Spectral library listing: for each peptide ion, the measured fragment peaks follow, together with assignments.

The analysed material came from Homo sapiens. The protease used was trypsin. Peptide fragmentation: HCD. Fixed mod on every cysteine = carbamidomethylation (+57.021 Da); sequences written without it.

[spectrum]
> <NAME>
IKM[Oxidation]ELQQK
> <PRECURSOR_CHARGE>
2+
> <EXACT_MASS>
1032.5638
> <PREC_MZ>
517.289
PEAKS
129.102 100.0 = y1-H2O
728.414 21.9
460.747 20.7 = y7^2
792.417 15.3
147.113 14.8 = y1
428.748 12.1 = y7-CH4SO^2
258.145 10.8 = y2-NH3
274.188 10.7
275.172 10.0 = y2
645.371 8.7
461.254 7.7
242.187 7.5 = b2
257.161 7.2 = y2-H2O
130.086 7.0 = y1-NH3
240.134 7.0
386.204 7.0 = y3-NH3
277.086 6.9
499.295 6.8
257.125 6.5
654.346 6.5
385.219 5.3 = y3-H2O
728.349 5.1
452.237 4.9 = y7-NH3^2
856.518 4.8
792.342 4.4
239.114 4.1
353.184 3.9
175.119 3.8
260.198 3.7
389.838 3.6
403.233 3.5 = y3
390.175 3.5
583.307 3.5
920.521 3.5
718.350 3.3
369.179 3.3
242.151 3.2
325.225 3.2 = b3-CH4SO
312.180 3.1
711.388 3.0
212.139 3.0
420.238 2.9
298.142 2.8
646.333 2.6
390.186 2.6
239.151 2.5
110.071 2.5
145.097 2.5
258.109 2.5
351.169 2.5
368.197 2.5
485.297 2.5
146.092 2.5
195.113 2.5
240.098 2.4
370.210 2.4 = internal LQQ
323.173 2.4
452.267 2.4
454.236 2.4
701.388 2.3
627.360 2.2
647.308 2.2
534.781 2.2
324.153 2.0
Match probability: 99%

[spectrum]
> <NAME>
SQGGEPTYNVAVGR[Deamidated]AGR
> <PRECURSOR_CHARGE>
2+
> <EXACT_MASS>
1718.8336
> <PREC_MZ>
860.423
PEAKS
1218.656 100.0
1261.661 95.6 = y12
216.097 62.6 = b2
687.387 55.8 = y7
1244.635 47.3 = y12-NH3
517.283 44.3 = y5
900.499 33.6 = y9
616.351 26.1 = y6
644.382 21.5
857.493 20.5
181.060 19.2
1063.562 17.9 = y10
303.177 17.0 = y3
1020.555 17.0
330.141 16.8 = b4
1461.743 16.7
474.277 16.6
459.182 15.9 = b5
232.140 15.5 = y2
575.280 14.8 = internal PTYNV
786.456 14.7 = y8
476.213 14.0 = internal PTYN
273.119 13.8 = b3
199.107 13.3 = internal PT
631.336 12.8 = y12^2
1164.613 12.8 = y11
442.155 12.6 = b5-NH3
500.257 12.2 = y5-NH3
244.092 12.0 = internal GGE
1487.684 11.3
883.475 11.2 = y9-NH3
313.114 10.7 = b4-NH3
1462.712 10.5
1504.747 10.3 = y15
670.363 10.1 = y7-NH3
609.831 10.0
181.097 10.0 = internal PT-H2O
743.446 9.9
199.071 9.8 = b2-NH3
406.134 9.5
1147.587 9.4 = y11-NH3
573.348 9.3
431.187 9.0 = a5
424.144 8.8
646.314 8.5 = internal PTYNVA
171.112 8.5 = internal VA
187.071 8.3 = internal GE
1404.688 8.2
198.087 8.0 = b2-H2O
300.118 8.0
441.169 7.9 = b5-H2O
256.092 7.8 = b3-NH3
1505.718 7.7
372.150 7.5 = internal QGGE
1165.596 6.8
547.284 6.8
414.159 6.7
1046.519 6.5
1121.586 6.4
285.154 6.3 = internal NVA
1200.618 6.2
277.092 6.1
295.103 6.0
175.118 5.8 = y1
Match probability: 99%

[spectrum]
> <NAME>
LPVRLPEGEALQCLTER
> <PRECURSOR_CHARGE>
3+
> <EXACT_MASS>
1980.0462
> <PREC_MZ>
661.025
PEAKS
806.381 100.0 = y6
678.324 79.8 = y5
1062.594 59.6 = b10
934.487 49.2 = y16^2
546.324 43.4
991.554 38.0 = b9
919.468 31.7 = y7
531.800 30.9 = b10^2
475.258 26.4
789.358 23.3 = y6-NH3
518.296 23.1 = y4
405.209 21.7 = y3
990.507 19.1 = y8
496.285 19.0 = b9^2
811.919 18.1
885.962 18.0 = y15^2
1175.676 17.6 = b11
439.740 15.8
235.119 14.7
857.537 14.1
622.281 13.7
878.471 13.7
1097.494 13.4
649.341 13.3
497.796 12.6
949.509 12.1
217.081 11.6
545.824 11.3
805.495 10.7 = b7
201.124 10.7
770.374 10.3
744.450 10.1
304.162 9.8 = y2
211.144 9.0 = b2
1147.688 8.9 = a11
1034.593 8.8 = a10
394.688 8.7 = y6-H2O^2
839.418 8.2
693.319 8.2 = y12-NH3^2
517.803 7.9
183.149 7.7 = a2
827.931 7.6
713.829 7.6
844.447 7.4
579.398 7.3 = b5
851.888 7.3
868.949 7.2
862.515 7.2 = b8
244.166 7.2
1176.652 7.1
535.248 7.0
242.149 6.8 = internal LQ
667.367 6.8
929.413 6.7
484.325 6.7
482.284 6.6
836.426 6.6 = y14^2
925.975 6.5 = y16-NH3^2
385.257 6.4
245.077 6.4
425.743 6.4
692.405 6.2 = internal PVRLPE
884.432 6.1
868.457 6.1
Match probability: 99%

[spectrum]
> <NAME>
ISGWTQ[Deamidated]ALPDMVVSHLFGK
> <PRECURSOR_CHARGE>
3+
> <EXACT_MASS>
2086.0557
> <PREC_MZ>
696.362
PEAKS
1229.635 100.0 = y11
615.321 42.5 = y11^2
302.135 29.1 = internal TQ[Deamidated]A
787.448 21.7 = y7
688.379 18.3 = y6
201.124 12.8 = b2
416.230 12.5
229.154 11.8
1017.558 11.7 = y9
231.098 11.5 = internal TQ[Deamidated]
879.445 10.5
1342.728 9.7 = y12
886.522 9.2 = y8
215.139 8.6
671.865 8.1 = y12^2
745.343 7.6
261.160 7.5 = internal LF
690.763 7.5
213.087 7.4 = internal PD
727.338 7.4 = b7-H2O
1132.583 7.2 = y10
216.114 7.0 = internal GW-CO
233.165 7.0 = internal LF-CO
240.134 6.9 = b3-H2O
601.345 6.9 = y5
1026.506 6.7
707.382 6.7 = y13^2
204.134 6.6 = y2
351.203 6.5 = y3
822.425 6.4 = y15^2
243.133 6.4
1048.532 6.2
987.494 6.2 = y18^2
1211.625 6.0 = y11-H2O
1413.760 5.9 = y13
614.257 5.9
690.402 5.8
443.196 5.8 = internal PDMV
331.139 5.8 = internal SGW
944.480 5.8
632.269 5.5
1162.578 5.4
858.434 5.3 = b8
244.108 5.3 = internal GW
766.351 5.0
464.286 5.0 = y4
1049.549 4.9
903.487 4.9
201.087 4.9 = internal Q[Deamidated]A
199.180 4.6
882.427 4.3
1071.499 4.3
772.405 4.2 = y14^2 iso1
344.127 4.1 = internal PDM
185.165 4.1
658.320 4.1
790.397 4.0
187.087 3.8
227.175 3.7
717.358 3.6
707.873 2.7
1031.519 2.4
690.081 2.4
771.910 2.4 = y14^2
Match probability: 99%